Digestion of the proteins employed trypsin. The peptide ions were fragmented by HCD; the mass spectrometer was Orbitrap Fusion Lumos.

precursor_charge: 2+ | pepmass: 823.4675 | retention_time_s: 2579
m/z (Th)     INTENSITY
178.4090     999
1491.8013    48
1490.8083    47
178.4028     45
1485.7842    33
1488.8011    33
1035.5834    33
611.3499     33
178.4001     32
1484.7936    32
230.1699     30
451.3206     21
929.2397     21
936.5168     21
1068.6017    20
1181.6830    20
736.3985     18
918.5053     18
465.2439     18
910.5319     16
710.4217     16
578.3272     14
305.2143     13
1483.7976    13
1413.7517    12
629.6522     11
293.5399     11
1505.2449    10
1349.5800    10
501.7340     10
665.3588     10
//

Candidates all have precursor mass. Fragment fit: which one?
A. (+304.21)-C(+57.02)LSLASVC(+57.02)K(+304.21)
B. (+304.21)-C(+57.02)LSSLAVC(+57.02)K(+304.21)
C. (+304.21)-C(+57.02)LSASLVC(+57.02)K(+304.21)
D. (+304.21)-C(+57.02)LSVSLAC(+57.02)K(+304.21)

Answer C: (+304.21)-C(+57.02)LSASLVC(+57.02)K(+304.21).

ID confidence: confident, 99%
Annotated peaks: 1035.5834 b(7); 611.3499 y(2); 451.3206 y(1); 936.5168 b(6); 1068.6017 y(7); 1181.6830 y(8); 736.3985 b(4); 918.5053 b(6)-H2O; 465.2439 b(1); 910.5319 y(5); 710.4217 y(3); 578.3272 b(2); 305.2143 whole tag; 665.3588 b(3)